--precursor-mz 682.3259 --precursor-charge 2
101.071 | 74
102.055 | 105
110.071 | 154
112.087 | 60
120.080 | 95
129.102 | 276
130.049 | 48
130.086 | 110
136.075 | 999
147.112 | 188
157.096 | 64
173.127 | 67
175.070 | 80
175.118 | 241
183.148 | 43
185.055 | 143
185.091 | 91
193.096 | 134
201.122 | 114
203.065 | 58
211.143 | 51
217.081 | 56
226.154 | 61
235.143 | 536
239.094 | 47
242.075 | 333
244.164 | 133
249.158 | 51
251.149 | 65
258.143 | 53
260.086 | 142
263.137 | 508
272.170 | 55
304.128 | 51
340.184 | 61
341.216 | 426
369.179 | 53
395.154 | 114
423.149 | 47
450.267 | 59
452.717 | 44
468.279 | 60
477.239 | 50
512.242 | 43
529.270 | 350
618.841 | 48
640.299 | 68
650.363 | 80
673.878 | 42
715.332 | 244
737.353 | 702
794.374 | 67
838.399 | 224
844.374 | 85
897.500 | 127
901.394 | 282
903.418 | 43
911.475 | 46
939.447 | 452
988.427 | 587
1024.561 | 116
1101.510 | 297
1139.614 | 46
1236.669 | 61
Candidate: VYLSGEGEPAGER [99%]
Modified residues: none
Monoisotopic mass: 1362.6416 Da
Error: -3.2 ppm
Share of listed intensity explained: 45%
Protein: Uncharacterized LOC115578787 (LOC115578787, A0A671VS94)
Position in protein: 1286-1298
Taxon: Sparus aurata
Interpreted peaks: 102.055 (Imm-E) | 112.087 (Imm-R-NH3) | 136.075 (Imm-Y) | 173.127 (LS-CO internal) | 175.118 (y1) | 201.122 (LS internal) | 235.143 (a2) | 258.143 (LSG internal) | 263.137 (b2) | 512.242 (y5-NH3) | 529.270 (y5) | 640.299 (y6-H2O) | 715.332 (y7) | 844.374 (y8) | 901.394 (y9) | 988.427 (y10) | 1101.510 (y11)
Further peaks fit a co-eluting peptide: DSGYTTPYNSTR, 2+, precursor 681.30. Ions: 203.065 (b2) | 260.086 (b3) | 423.149 (b4) | 477.239 (y4) | 737.353 (y6) | 838.399 (y7) | 939.447 (y8)

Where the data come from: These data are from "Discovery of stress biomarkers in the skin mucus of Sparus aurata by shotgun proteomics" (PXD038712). The specimen is from Sparus aurata. Peptides were generated by digestion with trypsin. Acquired on Q Exactive.